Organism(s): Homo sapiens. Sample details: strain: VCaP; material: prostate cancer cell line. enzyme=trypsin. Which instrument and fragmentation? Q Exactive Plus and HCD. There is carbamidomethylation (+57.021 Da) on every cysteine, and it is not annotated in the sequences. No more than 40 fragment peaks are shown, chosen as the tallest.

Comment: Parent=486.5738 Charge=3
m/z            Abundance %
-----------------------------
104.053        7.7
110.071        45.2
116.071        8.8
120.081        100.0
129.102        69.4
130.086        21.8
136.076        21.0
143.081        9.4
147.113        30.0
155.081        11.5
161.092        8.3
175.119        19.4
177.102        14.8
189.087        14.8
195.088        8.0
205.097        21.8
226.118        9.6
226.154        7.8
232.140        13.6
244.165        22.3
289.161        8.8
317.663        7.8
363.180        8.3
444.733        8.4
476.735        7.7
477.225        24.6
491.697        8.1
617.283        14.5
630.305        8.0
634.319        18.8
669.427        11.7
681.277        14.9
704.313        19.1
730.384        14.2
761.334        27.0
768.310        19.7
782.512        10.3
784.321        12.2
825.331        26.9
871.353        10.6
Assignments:
- 147.113: y1 +K
- 634.319: y5
- 317.663: y5^2
- 195.088: b2 +HG
- 129.102: y1-H2O
- 130.086: y1-NH3
- 617.283: y5-NH3
- 110.071: imm(H)
Call: HGKPTDSTPATW[Dioxidation]K
Match confidence: 0.35
Close rivals: none close
Neutral mass: 1456.700 Da